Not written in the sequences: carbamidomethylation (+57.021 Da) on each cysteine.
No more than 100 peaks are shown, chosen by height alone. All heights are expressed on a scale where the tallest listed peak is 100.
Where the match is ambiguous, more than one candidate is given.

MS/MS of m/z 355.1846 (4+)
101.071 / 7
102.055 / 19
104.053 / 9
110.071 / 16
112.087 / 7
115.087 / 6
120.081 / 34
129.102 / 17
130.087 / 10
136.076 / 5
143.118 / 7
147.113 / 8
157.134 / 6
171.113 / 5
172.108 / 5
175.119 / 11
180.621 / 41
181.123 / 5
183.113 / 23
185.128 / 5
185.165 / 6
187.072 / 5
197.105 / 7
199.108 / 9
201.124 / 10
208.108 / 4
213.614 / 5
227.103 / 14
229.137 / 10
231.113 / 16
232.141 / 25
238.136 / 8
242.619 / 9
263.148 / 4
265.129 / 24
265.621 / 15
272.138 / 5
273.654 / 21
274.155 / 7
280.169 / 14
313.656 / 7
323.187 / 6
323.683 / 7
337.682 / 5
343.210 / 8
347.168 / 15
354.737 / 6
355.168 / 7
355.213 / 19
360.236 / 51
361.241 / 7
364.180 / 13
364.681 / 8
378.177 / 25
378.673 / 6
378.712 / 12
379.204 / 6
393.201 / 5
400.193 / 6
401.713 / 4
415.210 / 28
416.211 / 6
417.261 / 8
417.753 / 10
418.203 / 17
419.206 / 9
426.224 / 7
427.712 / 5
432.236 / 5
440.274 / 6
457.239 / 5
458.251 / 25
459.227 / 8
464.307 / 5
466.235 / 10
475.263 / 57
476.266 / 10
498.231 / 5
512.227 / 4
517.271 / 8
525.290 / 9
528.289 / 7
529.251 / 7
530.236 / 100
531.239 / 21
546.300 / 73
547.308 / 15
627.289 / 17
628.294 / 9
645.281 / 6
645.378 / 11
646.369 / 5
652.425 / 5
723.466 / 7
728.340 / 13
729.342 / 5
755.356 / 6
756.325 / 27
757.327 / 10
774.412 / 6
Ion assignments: 147.113 is y1 +K, 360.236 is y3 +GR, 180.621 is y3++, 475.263 is y4 +D, 238.136 is y4++, 546.300 is y5 +A, 273.654 is y5++, 323.187 is y6++ +V, 774.412 is y7 +E, 432.236 is b3 +QFR, 129.102 is y1-H2O, 130.087 is y1-NH3, 343.210 is y3-NH3, 172.108 is y3-NH3++, 528.289 is y5-H2O, 415.210 is b3-NH3, 208.108 is b3-NH3++, 529.251 is b4-H2O, 530.236 is b4-NH3, 265.129 is b4-H2O++, 265.621 is b4-NH3++, 627.289 is b5-NH3, 313.656 is b5-H2O++, 755.356 is b6-H2O, 756.325 is b6-NH3, 378.177 is b6-H2O++, 378.673 is b6-NH3++, 427.712 is b7-H2O++, 101.071 is a1, 143.118 is internal VA-CO, 171.113 is internal VA, 187.072 is internal AD, 199.108 is internal PE-CO, 227.103 is internal PE, 272.138 is internal RD, 400.193 is internal ADGR, 419.206 is internal FRD, 498.231 is internal RDPE, 102.055 is E immonium, 112.087 is R-NH3 immonium, 120.081 is F immonium, 181.123 is y3++ isotope, 274.155 is y5++ isotope, 361.241 is y3 isotope, 416.211 is b3-NH3 isotope, 476.266 is y4 isotope, 531.239 is b4-NH3 isotope, 547.308 is y5 isotope, 628.294 is b5-NH3 isotope, 757.327 is b6-NH3 isotope
Peptide candidates:
* QFRDPEVADGRK (confidence 0.99)
Modified residues: none | Molecular formula: C60H96N20O20 | Theoretical neutral mass: 1416.7110 Da | Error: -1.2 ppm | Explained intensity: 63% | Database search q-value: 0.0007

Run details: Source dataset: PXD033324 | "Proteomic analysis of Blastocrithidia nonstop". Conditions of this sample: organism: Blastocrithidia nonstop; strain: p57; material: cells; extract: tryptic peptides (FASP). Enzyme used for proteolysis: trypsin. The measurements used LTQ Orbitrap Elite as the mass spectrometer and HCD for fragmentation.